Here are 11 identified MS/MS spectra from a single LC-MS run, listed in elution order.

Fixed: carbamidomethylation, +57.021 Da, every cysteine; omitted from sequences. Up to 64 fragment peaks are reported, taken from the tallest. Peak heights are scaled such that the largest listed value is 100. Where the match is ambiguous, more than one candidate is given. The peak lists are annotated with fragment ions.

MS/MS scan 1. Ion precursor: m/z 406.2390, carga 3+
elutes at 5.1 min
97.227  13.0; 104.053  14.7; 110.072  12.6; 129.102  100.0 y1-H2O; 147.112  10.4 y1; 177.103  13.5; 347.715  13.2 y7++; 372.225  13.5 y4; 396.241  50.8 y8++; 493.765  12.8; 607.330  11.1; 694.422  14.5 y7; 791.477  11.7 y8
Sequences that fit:
* EKPAPPPKPAGK, 90%
Formula: C56H93N15O15 | Bonds covered: 4 of 11 | From protein: Lipoprotein (MXAN_3772, Q1D5W9) | Order not shown by the fragments: E1-A4, P6-K8, P9-G11

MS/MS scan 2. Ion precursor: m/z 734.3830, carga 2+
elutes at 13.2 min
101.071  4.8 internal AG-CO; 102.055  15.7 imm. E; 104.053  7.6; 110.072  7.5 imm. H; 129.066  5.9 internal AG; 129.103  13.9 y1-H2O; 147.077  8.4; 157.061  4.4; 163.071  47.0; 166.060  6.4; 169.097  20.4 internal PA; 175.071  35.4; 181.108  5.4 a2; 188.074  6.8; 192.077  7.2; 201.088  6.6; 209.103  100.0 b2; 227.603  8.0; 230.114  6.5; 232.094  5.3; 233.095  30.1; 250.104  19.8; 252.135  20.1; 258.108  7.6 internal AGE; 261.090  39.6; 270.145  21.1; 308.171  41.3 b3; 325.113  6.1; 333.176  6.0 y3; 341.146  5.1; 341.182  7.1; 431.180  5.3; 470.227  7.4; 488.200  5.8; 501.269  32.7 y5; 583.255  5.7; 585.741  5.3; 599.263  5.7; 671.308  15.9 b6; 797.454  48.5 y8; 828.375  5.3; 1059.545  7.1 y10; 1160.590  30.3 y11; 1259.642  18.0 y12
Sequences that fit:
* AHVTFDPAKPAGEK, 90%
Formula: C66H102N18O20 | Bonds covered: 6 of 13 | From protein: 5'-nucleotidase family protein (MXAN_2470, Q1D9I3) | Order not shown by the fragments: A1-H2, F5-D6, P7-K9, P10-A11, G12-K14

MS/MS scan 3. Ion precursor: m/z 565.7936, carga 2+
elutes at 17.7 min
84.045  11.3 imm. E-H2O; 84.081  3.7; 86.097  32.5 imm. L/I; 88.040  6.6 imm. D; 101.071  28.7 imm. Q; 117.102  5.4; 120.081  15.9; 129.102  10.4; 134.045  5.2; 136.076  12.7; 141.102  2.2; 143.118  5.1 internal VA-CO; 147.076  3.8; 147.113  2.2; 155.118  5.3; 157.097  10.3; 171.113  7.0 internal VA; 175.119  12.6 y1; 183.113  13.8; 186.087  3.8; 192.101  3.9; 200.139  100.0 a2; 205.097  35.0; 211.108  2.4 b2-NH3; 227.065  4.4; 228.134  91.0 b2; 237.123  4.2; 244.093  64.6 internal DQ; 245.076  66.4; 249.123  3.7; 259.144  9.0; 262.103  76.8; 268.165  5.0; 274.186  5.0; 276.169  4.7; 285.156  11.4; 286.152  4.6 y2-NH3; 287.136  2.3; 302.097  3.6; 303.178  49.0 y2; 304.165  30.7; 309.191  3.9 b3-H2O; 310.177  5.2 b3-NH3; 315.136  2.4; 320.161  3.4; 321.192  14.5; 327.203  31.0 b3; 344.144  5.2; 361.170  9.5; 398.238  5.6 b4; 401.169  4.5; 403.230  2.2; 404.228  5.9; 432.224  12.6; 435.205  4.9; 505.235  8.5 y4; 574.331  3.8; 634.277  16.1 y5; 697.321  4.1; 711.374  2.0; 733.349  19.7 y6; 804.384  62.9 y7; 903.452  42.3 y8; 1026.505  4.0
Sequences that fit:
* NLVAVESDQR, 99%
Formula: C46H79N15O18 | Bonds covered: 7 of 9 | From protein: Fibronectin type III domain protein (MXAN_4796, Q1D315) | Order not shown by the fragments: N1-L2, S7-D8

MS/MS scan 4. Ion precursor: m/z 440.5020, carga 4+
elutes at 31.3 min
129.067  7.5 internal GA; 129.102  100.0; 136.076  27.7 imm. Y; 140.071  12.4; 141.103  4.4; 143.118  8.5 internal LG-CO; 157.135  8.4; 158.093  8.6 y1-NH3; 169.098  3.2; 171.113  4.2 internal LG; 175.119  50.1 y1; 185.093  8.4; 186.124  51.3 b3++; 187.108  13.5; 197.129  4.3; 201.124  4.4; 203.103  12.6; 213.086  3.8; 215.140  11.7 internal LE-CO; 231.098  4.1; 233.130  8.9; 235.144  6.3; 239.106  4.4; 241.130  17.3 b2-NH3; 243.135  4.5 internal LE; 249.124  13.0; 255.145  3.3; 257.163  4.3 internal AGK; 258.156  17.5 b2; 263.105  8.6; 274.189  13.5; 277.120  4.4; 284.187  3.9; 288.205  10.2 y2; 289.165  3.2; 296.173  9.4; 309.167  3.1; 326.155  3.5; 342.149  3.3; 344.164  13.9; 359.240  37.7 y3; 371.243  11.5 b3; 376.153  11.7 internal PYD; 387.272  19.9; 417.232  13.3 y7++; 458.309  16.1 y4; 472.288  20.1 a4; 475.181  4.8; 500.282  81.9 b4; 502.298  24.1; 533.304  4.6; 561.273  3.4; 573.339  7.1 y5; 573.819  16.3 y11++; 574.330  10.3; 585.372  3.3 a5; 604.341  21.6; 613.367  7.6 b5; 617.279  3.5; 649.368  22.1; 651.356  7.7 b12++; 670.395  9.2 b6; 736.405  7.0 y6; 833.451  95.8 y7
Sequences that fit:
* TRLELGAGKPYDVAIR, 99%
Formula: C78H131N23O23 | Bonds covered: 12 of 15 | From protein: Membrane protein (MXAN_6520, Q1CY80) | Order not shown by the fragments: T1-R2, A7-K9

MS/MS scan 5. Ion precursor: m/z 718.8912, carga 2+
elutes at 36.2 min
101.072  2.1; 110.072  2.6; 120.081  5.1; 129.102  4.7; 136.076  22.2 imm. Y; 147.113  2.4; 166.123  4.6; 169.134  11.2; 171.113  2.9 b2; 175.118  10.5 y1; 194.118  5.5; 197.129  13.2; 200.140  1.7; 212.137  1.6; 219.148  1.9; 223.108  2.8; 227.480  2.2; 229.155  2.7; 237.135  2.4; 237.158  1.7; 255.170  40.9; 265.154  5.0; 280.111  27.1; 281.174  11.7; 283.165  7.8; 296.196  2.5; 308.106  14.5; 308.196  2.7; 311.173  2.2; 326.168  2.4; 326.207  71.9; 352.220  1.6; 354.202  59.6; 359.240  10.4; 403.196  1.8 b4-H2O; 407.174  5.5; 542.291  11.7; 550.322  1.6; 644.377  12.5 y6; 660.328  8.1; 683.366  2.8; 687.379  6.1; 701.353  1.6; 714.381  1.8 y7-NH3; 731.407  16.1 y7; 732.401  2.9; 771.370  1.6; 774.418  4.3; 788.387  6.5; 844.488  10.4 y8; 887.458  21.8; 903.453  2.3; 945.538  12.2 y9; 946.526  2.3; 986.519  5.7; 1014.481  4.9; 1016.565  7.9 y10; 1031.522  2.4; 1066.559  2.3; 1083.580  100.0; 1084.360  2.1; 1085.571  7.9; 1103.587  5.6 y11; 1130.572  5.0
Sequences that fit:
* LGYSATLSPSATLR, 99%
Formula: C63H105N17O21 | Bonds covered: 8 of 13 | From protein: TonB domain protein (MXAN_6997, Q1CWW3) | Order not shown by the fragments: L1-G2, P9-L13

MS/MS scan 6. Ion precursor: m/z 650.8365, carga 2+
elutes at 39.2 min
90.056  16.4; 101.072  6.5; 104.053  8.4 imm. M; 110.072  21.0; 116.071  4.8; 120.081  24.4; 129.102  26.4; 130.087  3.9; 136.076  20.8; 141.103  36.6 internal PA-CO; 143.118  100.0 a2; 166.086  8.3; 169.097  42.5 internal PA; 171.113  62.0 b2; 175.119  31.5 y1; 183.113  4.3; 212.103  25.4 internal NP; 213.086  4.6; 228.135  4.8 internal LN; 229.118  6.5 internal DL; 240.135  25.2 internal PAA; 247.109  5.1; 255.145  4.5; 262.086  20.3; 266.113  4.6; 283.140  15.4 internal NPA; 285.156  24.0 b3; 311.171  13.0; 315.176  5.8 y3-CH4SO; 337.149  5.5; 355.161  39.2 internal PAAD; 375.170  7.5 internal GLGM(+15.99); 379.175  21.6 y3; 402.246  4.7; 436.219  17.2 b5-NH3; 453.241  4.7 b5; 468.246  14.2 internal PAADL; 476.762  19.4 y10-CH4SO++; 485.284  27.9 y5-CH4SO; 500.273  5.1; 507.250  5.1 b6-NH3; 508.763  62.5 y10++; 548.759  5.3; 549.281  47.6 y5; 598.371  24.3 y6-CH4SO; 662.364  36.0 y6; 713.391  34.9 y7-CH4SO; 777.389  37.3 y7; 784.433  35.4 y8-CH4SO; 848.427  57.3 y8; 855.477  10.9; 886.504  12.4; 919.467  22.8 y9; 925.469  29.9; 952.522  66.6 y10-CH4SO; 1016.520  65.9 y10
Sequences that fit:
* GLNPAADLGLGM(+15.99)R, 99%
Formula: C54H93N17O18S | Bonds covered: 9 of 12 | From protein: Outer membrane beta-barrel domain-containing protein (MXAN_2539, Q1D9B5) | Order not shown by the fragments: G1-L2, G9-L10, G11-M12

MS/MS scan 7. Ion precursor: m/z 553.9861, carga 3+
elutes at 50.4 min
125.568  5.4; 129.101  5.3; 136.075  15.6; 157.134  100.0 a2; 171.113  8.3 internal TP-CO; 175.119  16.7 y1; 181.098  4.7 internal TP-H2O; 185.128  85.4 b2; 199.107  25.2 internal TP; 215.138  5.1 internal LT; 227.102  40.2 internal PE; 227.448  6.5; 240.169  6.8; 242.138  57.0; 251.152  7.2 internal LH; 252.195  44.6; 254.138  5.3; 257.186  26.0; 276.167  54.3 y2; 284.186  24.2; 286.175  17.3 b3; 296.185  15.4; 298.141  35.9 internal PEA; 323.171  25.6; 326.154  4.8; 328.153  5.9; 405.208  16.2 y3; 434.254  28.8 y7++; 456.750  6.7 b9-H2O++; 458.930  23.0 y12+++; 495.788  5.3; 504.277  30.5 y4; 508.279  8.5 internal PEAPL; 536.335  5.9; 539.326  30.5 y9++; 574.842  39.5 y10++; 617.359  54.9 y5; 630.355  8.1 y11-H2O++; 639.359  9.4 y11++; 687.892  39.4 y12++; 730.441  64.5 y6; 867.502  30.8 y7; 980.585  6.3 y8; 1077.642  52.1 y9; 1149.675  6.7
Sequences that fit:
* ALTPEAPLHLLVETR, 99%
Formula: C75H126N20O22 | Bonds covered: 13 of 14 | From protein: Alpha-amylase (MXAN_5374, Q1D1E9) | Order not shown by the fragments: A1-L2

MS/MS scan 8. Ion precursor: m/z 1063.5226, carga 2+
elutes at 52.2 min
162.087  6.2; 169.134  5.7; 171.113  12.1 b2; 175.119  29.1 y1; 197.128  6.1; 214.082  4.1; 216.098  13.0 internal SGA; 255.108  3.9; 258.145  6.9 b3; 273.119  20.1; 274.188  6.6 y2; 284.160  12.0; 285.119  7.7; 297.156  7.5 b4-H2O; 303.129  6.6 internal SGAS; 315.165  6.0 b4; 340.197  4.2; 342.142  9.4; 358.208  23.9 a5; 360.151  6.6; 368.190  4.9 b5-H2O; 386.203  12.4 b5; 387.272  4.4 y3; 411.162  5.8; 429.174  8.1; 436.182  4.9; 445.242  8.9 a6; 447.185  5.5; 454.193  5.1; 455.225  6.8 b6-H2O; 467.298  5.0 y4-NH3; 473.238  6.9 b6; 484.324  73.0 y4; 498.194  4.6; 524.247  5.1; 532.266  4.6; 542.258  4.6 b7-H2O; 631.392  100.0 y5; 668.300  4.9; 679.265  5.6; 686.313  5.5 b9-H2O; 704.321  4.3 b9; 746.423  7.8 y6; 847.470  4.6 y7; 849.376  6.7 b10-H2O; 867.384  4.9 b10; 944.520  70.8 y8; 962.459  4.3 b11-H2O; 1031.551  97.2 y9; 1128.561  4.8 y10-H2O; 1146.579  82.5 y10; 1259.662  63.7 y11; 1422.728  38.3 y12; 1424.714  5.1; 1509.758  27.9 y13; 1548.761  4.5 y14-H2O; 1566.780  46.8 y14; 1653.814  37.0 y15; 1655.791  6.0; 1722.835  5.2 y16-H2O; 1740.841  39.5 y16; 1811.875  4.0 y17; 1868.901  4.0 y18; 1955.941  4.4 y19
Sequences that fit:
* GISGASSGSYLDSPTDFPLVR, 99%
Formula: C93H144N24O33 | Bonds covered: 19 of 20 | From protein: Kelch motif/HYR domain protein (MXAN_6245, Q1CYZ9) | Order not shown by the fragments: G1-I2

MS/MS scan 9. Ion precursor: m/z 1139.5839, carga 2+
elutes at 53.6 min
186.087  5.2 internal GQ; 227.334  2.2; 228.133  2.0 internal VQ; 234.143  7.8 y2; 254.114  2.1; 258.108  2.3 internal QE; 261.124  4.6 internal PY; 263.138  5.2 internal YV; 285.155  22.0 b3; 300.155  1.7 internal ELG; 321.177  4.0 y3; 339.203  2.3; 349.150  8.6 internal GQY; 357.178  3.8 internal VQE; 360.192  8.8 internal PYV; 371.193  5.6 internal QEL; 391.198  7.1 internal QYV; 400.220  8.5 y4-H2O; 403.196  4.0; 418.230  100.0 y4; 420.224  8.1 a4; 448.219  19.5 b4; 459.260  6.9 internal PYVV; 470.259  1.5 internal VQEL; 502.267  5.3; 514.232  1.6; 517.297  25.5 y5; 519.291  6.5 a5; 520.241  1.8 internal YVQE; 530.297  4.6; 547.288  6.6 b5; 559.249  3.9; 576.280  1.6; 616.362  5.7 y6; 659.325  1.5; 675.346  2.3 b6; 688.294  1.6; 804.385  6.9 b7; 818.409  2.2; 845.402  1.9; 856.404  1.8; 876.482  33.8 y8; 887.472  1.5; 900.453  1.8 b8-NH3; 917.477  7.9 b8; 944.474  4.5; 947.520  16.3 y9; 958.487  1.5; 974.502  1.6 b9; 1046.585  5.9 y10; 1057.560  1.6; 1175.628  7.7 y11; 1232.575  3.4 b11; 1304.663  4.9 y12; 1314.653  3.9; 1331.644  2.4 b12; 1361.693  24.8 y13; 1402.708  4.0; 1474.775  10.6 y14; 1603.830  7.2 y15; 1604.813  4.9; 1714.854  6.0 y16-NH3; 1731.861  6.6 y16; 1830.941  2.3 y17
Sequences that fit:
* VGQYVQELGEEVAPYVVPSSK, 99%
Formula: C103H160N24O34 | Bonds covered: 16 of 20 | From protein: Lipoprotein (MXAN_6521, Q1CY79) | Order not shown by the fragments: V1-Q3, P14-Y15, S20-K21

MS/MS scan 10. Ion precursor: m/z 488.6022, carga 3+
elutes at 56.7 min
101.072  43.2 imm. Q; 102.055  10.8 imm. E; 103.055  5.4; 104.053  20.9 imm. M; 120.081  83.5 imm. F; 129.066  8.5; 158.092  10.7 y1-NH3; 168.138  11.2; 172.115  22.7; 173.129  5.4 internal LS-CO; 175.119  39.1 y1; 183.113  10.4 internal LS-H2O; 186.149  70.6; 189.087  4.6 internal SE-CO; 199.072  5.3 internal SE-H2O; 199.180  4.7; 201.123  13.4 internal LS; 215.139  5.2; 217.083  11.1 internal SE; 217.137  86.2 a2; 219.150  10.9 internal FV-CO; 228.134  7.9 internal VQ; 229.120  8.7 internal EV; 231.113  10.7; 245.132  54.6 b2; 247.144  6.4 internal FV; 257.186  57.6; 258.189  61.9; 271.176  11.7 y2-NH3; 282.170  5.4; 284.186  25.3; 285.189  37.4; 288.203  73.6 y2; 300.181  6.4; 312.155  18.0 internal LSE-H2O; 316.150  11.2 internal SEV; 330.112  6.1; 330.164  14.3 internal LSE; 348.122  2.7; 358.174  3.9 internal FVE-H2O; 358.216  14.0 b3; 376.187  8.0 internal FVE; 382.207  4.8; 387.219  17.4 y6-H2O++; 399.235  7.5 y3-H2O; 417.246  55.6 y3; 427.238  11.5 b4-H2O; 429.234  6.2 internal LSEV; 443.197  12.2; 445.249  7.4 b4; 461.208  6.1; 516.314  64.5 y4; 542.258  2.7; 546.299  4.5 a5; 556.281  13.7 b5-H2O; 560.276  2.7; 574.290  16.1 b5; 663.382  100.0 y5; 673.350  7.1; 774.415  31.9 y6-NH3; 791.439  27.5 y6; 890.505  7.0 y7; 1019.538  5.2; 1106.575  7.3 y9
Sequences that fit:
* MILSEVQFVEIR, 99%
Formula: C66H110N16O19S | Bonds covered: 10 of 11 | From protein: Protein transporter, outer bacterial membrane secretin (Secretin) family (MXAN_3106, Q1D7R4) | Order not shown by the fragments: M1-I2

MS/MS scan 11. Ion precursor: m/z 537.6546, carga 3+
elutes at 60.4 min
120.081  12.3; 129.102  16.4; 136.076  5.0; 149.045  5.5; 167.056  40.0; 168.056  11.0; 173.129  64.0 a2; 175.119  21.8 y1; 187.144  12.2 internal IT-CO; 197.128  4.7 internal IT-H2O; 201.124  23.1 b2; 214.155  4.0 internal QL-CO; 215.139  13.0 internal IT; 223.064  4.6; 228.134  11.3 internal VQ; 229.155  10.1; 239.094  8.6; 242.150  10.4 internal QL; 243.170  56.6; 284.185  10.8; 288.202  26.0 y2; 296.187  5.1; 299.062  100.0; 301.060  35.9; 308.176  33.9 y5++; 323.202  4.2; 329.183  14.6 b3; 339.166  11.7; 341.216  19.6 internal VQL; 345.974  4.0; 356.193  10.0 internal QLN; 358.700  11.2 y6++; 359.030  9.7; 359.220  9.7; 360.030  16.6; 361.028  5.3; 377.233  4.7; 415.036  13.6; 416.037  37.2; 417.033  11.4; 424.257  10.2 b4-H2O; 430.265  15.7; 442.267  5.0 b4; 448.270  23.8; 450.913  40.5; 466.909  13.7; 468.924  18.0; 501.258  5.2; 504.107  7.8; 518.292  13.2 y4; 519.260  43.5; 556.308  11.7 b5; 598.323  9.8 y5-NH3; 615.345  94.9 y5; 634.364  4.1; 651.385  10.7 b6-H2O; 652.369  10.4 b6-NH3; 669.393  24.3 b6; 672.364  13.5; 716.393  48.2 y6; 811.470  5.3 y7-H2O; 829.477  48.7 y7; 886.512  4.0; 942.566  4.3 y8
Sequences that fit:
* TVQLNLLITPTELR, 99%
Formula: C72H127N19O22 | Bonds covered: 11 of 13 | From protein: Biopolymer transport protein, ExbD/TolR family (MXAN_6861, Q1CX95) | Order not shown by the fragments: T1-V2, T11-E12

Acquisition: organism=Myxococcus xanthus DK 1622. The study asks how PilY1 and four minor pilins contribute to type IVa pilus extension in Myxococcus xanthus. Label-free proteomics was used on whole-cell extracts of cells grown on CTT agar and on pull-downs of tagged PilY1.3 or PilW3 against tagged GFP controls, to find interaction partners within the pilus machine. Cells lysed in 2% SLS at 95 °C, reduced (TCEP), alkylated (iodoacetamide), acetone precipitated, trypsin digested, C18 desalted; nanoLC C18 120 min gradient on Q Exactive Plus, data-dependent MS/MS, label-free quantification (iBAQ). Recorded for this sample: strain: DK1622 derivative. Proteolysis: trypsin.